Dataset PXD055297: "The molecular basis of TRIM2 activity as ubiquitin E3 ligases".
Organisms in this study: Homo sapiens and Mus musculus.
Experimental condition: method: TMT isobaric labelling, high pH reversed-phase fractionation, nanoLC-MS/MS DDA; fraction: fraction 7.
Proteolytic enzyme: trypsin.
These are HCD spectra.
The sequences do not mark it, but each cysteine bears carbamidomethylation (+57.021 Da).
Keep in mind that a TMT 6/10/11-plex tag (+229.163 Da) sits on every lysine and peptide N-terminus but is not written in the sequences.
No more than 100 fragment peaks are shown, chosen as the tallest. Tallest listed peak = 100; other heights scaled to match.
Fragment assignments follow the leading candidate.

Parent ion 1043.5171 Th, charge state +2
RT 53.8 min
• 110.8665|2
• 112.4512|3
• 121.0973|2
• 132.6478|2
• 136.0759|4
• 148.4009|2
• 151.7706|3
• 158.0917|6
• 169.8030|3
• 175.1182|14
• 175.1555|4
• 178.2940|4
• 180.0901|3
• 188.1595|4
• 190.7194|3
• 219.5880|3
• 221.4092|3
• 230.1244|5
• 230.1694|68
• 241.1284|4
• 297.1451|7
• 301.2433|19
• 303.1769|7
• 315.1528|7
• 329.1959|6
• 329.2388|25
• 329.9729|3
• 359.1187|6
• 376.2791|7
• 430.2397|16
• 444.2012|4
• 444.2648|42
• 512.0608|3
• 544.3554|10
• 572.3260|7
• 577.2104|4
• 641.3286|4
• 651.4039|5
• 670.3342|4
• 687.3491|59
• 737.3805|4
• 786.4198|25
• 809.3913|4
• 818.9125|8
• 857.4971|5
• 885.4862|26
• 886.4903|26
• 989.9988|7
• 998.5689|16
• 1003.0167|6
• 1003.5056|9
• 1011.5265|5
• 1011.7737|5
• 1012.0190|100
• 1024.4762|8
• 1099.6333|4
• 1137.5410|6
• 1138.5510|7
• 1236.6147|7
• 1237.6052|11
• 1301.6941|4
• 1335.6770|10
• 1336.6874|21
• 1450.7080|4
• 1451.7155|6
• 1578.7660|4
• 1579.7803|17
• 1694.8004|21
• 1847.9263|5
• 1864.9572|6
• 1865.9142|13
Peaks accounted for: {"175.12": "y1 +R", "329.24": "b1 +V", "444.26": "b2 +D", "572.33": "b3 +Q", "687.35": "b4 +D", "786.42": "b5 +V", "885.49": "b6 +V", "998.57": "b7 +I", "1099.63": "b8 +T", "158.09": "y1-NH3", "430.24": "y4-CH4SO", "1236.61": "y11-CH4SO", "1450.71": "y13-CH4SO", "1578.77": "y14-CH4SO", "1847.93": "b15-CH4SO", "301.24": "a1", "857.50": "a6", "359.12": "internal DQD", "136.08": "imm Y", "230.17": "tag ion", "886.49": "b6 iso1", "1451.72": "y13-CH4SO iso1"}
Best hit: VDQDVVITNSYETAM(ox)R (99%)
Mods: oxidation on M15
Formula: C85[13C]4H145N22[15N]O32S
Calculated monoisotopic mass: 2085.0251 Da
Mass error: -2.6 ppm
Intensity explained: 50%
Bonds covered: 9 of 15
From protein: Nipped-B-like protein (Nipbl, Q6KCD5)
Residues: 1515-1530
Taxon: Mus musculus
Precursor neutral mass: 2085.020 Da
Residues whose order the peaks leave open: N9-M15